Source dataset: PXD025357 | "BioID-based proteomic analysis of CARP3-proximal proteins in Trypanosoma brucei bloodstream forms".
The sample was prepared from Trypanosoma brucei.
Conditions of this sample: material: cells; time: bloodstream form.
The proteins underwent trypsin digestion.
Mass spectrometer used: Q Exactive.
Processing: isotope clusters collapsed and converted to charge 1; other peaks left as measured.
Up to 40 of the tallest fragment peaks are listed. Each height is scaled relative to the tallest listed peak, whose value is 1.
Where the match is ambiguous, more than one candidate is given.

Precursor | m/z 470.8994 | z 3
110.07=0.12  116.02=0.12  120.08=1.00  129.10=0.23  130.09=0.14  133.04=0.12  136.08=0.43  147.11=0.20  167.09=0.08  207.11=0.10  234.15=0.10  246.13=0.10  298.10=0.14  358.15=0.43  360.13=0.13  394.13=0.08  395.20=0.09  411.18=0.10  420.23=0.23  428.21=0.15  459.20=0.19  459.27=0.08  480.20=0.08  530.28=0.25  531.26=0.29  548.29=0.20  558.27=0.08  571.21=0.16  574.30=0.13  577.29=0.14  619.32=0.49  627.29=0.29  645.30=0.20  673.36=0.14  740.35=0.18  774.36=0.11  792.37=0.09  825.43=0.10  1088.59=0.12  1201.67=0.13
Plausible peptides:
#1 YH[Carbamidomethyl]TVSFAQC[Carbamidomethyl]IK [0.65]
#2 [Carbamidomethyl]-YHTVSFAQC[Carbamidomethyl]IK [0.10]
Labelled peaks (best match): 147.11 y1, 420.23 y3, 548.29 y4, 619.32 y5, 358.15 b2, 459.20 b3, 558.27 b4, 645.30 b5, 792.37 b6, 129.10 y1-H2O, 130.09 y1-NH3, 530.28 y4-H2O, 531.26 y4-NH3, 627.29 b5-H2O, 774.36 b6-H2O, 360.13 internal AQC[Carbamidomethyl], 395.20 internal H[Carbamidomethyl]TV, 110.07 Imm-H, 120.08 Imm-F, 133.04 Imm-C(cam), 136.08 Imm-Y